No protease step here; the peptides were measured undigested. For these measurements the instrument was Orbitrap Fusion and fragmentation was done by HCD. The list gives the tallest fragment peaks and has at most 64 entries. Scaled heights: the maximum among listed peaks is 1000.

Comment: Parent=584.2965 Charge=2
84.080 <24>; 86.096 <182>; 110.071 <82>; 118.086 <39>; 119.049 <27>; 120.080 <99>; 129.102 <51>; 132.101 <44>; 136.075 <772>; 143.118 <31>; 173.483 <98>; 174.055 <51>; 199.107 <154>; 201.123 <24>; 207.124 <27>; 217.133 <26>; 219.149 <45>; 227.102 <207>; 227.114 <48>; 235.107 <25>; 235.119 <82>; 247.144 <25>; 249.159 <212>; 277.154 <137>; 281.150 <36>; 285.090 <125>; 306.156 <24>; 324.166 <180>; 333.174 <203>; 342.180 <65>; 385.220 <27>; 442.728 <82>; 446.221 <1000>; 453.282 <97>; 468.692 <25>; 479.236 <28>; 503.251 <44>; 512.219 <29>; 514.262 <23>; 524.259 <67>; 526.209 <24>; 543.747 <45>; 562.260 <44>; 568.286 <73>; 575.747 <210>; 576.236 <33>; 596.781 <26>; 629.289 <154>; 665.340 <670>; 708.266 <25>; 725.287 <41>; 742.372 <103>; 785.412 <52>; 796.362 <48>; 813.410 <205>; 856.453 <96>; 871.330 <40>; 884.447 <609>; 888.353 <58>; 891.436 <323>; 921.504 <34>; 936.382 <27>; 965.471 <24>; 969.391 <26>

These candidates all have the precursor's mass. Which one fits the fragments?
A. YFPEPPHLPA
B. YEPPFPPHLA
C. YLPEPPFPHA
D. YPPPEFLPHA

Best fit: C

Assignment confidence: 99%
Ion assignments:
86.096	immonium L/I
110.071	immonium H
120.080	immonium F
136.075	immonium Y
199.107	PE-CO internal
207.124	PH-CO internal
227.102	PE internal
227.114	y2+
235.119	PH internal
249.159	a2+
277.154	b2+
306.156	y3-H2O+
324.166	y3+
333.174	y6++
342.180	PPF internal
446.221	y8++
503.251	b4+
568.286	y5+
665.340	y6+
891.436	y8+
Another precursor seems to contribute: RLDEDLAAYC (2+, m/z 584.77): y2+ 285.090, b3+ 385.220, b4+ 514.262, b5+ 629.289, b6+ 742.372, b7+ 813.410, b8+ 884.447